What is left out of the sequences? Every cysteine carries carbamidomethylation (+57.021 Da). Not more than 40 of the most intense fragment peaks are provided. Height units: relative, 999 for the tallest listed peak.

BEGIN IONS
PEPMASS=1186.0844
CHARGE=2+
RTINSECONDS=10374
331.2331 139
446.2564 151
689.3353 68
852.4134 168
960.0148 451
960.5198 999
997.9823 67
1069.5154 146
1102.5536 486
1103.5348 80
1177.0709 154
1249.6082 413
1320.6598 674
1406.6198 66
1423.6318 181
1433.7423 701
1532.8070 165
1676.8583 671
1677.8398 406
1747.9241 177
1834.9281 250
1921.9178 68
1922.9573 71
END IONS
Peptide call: YANTSSAGSVIAFHLYQDDLAK, 99%
Modifications: none | Molecular formula: C106H159N27O35 | Calculated monoisotopic mass: 2370.1492 Da | Precursor mass error: +2.1 ppm | Intensity explained: 62% | Backbone bonds with an ion: 12 of 21 | Protein match: Beta-ketodecanoyl-(Acyl-carrier-protein) synthase (PP_4545, Q88EC1) | Residues: 346-367 | Protein's organism: Pseudomonas putida
Matched peaks: y3 at 331.2331; y4 at 446.2564; y6 at 689.3353; y7 at 852.4134; y9 at 1102.5536; y10 at 1249.6082; y11 at 1320.6598; y12 at 1433.7423; y13 at 1532.8070; y15 at 1676.8583; y16 at 1747.9241; y17 at 1834.9281; precursor-H2O^2 at 1177.0709

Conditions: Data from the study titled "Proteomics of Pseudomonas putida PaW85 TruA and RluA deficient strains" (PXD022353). The sample originates from Pseudomonas putida KT2440. Experimental condition: strain: PaW85 (KT2440 isogenic); material: whole cells; genotype: wild type; medium: M9 glucose + casamino acids; time: mid-log phase. Protease: trypsin. Instrument: LTQ Orbitrap XL.